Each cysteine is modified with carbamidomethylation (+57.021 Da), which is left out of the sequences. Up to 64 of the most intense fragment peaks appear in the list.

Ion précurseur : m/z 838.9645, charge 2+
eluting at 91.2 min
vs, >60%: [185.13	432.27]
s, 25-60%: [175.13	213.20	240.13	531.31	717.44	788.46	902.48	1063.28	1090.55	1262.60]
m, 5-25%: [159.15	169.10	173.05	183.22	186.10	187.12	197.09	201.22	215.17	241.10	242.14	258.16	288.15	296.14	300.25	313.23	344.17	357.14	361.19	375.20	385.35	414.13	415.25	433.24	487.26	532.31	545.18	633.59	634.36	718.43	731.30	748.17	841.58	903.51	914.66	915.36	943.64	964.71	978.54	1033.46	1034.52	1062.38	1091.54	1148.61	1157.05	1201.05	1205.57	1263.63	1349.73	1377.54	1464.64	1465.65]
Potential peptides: {"TLLGGSGITLEYSPLR": "highly likely, 90%"}
Modifications: none | Monoisotopic mass: 1675.9145 Da | Precursor error: -0.0 ppm | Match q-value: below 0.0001 | Organism: Mycolicibacterium smegmatis | Observed mass: 1675.914 Da | Order not shown by the fragments: G4-S6, G7-I8, T9-Y12, S13-P14
Labelled peaks:
175.13: y1
187.12: a2
197.09: b2-18
215.17: b2
288.15: y2
300.25: a3
357.14: a4
414.13: a5
788.46: y15^2
978.54: y8
1148.61: y10
1205.57: b12
1349.73: y13

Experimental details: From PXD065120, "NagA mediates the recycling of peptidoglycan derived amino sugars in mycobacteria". The biological material was derived from Mycolicibacterium smegmatis. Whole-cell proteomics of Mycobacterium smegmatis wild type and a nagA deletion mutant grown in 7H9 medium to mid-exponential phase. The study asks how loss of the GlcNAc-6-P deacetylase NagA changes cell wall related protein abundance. Experimental condition: material: whole cells; medium: Middlebrook 7H9; time: mid-exponential phase (OD600 0.8); genotype: nagA deletion mutant. Proteolysis was carried out with trypsin. For these measurements the instrument was Orbitrap Fusion. MS2 resolution: low (0.5 m/z tolerance).